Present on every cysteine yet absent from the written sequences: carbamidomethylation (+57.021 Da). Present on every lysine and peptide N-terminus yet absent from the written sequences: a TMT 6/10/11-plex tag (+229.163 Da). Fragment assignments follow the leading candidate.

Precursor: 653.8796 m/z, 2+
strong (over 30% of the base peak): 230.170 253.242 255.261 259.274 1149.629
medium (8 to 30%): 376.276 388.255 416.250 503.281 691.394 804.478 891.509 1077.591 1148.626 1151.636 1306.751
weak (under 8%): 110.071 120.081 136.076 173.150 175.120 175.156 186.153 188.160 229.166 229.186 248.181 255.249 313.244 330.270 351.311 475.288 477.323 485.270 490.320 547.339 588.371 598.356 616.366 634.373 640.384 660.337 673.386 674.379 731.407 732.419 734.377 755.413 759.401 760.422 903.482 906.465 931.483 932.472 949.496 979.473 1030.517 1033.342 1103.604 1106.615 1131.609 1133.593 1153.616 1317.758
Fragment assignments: 376.276 y1 +K, 490.320 y2 +N, 547.339 y3 +G, 634.373 y4 +S, 691.394 y5 +G, 804.478 y6 +I, 891.509 y7 +S, 416.250 b1 +W, 503.281 b2 +S, 616.366 b3 +I, 673.386 b4 +G, 760.422 b5 +S, 931.483 b7 +GN, 485.270 b2-H2O, 598.356 b3-H2O, 388.255 a1, 475.288 a2, 588.371 a3, 732.419 a5, 1306.751 precursor, 230.170 whole tag
Top hit: WSIGSGNK [very high, 99%]
PTMs: only the fixed ones
Elemental formula: C53[13C]8H97N13[15N]2O16
Precursor error: -0.0 ppm
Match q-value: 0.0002
From protein: Uncharacterized protein (MGAL_10B012054, A0A8B6F1R7)
Residues: 319-326
Species: Mytilus galloprovincialis
Observed mass: 1305.745 Da
Stretches of unproven order: none

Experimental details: The sample analysed here came from Mytilus galloprovincialis. Gill proteins extracted in urea/thiourea/CHAPS, pooled (4 gills), acetone-precipitated, reduced, alkylated, trypsin-digested, TMT6plex-labelled, high-pH reversed-phase fractionated (8 fractions); nanoLC-MS/MS on an LTQ Orbitrap Elite. The sample: run type: fraction series; material: gills; mixed conditions: control, solvent control (acetone) and TDCPP 10 µg/L at 7 and 28 days; extract: high pH reversed-phase peptide fraction; fraction: fraction 7. The protease here was trypsin. Source instrument: LTQ Orbitrap Elite.